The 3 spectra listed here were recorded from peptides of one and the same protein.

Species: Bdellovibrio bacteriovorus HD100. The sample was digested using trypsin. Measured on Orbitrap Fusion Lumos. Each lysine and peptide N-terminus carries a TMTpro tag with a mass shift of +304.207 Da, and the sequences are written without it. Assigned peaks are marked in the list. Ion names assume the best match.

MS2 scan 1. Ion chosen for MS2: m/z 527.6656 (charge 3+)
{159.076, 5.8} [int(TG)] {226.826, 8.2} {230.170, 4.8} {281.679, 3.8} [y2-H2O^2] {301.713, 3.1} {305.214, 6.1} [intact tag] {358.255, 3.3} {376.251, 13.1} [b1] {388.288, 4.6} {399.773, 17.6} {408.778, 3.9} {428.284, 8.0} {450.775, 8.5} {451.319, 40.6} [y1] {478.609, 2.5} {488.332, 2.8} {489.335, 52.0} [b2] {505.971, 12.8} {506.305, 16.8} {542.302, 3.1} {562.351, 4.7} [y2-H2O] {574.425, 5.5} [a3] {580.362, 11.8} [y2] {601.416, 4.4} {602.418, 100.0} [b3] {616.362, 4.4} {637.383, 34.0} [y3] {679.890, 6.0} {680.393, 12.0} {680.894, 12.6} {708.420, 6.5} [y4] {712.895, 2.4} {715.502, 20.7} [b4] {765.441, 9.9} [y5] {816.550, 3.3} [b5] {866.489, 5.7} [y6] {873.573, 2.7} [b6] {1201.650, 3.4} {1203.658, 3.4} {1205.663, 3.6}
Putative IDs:
#1 ALIITGAGEK: very high, 99%

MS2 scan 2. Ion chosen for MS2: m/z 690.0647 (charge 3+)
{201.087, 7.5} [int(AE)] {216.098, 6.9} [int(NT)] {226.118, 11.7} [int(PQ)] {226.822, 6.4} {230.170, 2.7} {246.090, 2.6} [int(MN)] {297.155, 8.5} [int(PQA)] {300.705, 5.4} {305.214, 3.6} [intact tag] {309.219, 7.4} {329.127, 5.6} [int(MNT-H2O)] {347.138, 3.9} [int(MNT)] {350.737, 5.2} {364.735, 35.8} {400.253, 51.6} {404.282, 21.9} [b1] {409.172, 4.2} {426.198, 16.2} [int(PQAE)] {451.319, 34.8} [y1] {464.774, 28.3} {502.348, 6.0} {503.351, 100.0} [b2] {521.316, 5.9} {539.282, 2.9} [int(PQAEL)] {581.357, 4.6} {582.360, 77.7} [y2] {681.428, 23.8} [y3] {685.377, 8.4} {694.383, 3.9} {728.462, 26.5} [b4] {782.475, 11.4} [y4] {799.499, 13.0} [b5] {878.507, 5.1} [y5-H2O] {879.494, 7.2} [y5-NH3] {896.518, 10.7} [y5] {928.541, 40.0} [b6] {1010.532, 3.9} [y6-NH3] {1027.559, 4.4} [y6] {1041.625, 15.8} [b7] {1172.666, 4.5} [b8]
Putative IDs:
#1 VVPQAELMNTVMK: very high, 99%

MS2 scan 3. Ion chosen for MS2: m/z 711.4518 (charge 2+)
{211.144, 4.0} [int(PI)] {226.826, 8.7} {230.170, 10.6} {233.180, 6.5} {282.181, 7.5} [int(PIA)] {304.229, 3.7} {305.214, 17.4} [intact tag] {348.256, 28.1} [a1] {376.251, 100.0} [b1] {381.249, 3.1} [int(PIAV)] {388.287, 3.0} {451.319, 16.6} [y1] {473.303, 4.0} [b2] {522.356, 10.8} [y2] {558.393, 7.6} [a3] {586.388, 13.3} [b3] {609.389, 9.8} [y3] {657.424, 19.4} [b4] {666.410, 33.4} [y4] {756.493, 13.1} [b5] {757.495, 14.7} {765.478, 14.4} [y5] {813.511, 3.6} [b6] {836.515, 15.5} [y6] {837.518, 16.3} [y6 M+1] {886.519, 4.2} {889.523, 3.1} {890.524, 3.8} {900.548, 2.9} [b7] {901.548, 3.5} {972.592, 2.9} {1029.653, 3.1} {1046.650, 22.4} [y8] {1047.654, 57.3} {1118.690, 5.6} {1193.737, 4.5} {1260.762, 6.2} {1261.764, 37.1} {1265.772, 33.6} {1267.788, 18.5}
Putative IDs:
#1 APIAVGSAK: very high, 99%

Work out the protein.
Uncharacterized protein (Bd1852, Q6MLZ9).

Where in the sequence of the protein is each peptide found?
ALIITGAGEK (56-65), VVPQAELMNTVMK (187-199), APIAVGSAK (208-216).

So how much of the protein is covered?
32 of 265 residues covered (12%).